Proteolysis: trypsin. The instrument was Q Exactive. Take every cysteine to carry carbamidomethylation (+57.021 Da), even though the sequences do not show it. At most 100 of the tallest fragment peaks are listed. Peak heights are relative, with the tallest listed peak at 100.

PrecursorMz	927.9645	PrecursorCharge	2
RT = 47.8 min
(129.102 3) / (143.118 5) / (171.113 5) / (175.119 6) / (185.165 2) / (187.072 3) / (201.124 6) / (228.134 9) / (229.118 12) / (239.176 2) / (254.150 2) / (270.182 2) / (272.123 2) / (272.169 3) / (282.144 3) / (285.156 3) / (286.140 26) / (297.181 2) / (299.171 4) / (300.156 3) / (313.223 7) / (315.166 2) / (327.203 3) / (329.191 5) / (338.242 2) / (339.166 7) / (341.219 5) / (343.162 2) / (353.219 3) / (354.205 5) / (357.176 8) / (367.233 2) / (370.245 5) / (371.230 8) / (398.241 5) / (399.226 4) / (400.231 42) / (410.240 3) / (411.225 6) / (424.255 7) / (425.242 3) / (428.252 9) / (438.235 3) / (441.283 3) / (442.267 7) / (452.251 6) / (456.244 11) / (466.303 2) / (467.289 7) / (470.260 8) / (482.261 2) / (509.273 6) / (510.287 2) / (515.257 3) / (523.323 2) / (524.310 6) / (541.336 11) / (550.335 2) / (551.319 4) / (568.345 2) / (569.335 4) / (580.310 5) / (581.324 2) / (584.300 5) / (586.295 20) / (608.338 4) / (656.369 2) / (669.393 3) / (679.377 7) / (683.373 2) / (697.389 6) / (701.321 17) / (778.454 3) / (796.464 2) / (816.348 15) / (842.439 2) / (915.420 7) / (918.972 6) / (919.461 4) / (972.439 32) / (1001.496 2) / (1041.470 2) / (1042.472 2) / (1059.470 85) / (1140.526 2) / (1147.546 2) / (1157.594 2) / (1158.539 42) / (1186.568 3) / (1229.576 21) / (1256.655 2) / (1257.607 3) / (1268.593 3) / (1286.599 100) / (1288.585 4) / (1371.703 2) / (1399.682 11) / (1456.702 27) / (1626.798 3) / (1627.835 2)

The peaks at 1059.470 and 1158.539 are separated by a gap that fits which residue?
Peak-to-peak difference 99.069; matches valine (V), residue mass 99.068.

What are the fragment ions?
175.12 → y1
272.17 → y2
329.19 → y3
400.23 → y4
515.26 → y5
586.30 → y6
701.32 → y7
816.35 → y8
915.42 → y9
972.44 → y10
1059.47 → y11
1158.54 → y12
1229.58 → y13
1286.60 → y14
1399.68 → y15
1456.70 → y16
1626.80 → y18
229.12 → b2
286.14 → b3
399.23 → b4
456.24 → b5
569.34 → b6
697.39 → b8
1140.53 → y12-H2O
1268.59 → y14-H2O
438.24 → b5-H2O
551.32 → b6-H2O
608.34 → b7-H2O
679.38 → b8-H2O
778.45 → b9-H2O
201.12 → a2
371.23 → a4
428.25 → a5
541.34 → a6
669.39 → a8
143.12 → internal GL-CO
171.11 → internal GL
187.07 → internal EG
228.13 → internal GLG
272.12 → internal GVD
282.14 → internal EGL-H2O
299.17 → internal GIGA
300.16 → internal EGL
315.17 → internal GAVS
341.22 → internal GLGI
357.18 → internal EGLG

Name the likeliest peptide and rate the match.
VEGLGIGAVSGVDDADAGPR
Estimated probability: 99%